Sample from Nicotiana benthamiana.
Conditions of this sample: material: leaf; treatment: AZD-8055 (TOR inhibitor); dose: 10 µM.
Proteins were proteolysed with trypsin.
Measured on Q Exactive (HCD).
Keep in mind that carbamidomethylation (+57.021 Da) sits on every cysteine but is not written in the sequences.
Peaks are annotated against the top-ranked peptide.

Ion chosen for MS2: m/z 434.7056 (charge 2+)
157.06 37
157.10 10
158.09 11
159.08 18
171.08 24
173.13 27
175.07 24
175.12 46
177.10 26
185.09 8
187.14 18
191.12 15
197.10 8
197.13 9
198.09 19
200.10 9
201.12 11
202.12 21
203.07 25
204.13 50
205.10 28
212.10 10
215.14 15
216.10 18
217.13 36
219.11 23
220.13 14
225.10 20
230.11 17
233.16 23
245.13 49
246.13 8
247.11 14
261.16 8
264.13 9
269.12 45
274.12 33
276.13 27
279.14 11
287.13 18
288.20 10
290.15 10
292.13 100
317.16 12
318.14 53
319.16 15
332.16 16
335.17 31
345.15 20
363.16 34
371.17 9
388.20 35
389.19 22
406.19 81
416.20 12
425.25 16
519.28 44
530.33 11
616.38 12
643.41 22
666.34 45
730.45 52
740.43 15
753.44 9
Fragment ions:
204.13,y2 +GK
319.16,y3 +D
406.19,y4 +S
519.28,y5 +I
666.34,y6 +F
203.07,b2 +SD
175.07,a2
Peptide matches:
* SDFISDGK, probability 99%
Molecular formula: C37H57N9O15; Monoisotopic mass: 867.3974 Da; Mass error: -0.9 ppm; Intensity explained: 19%; Neutral mass: 867.397 Da; Residues the ladder does not order: S1-D2, G7-K8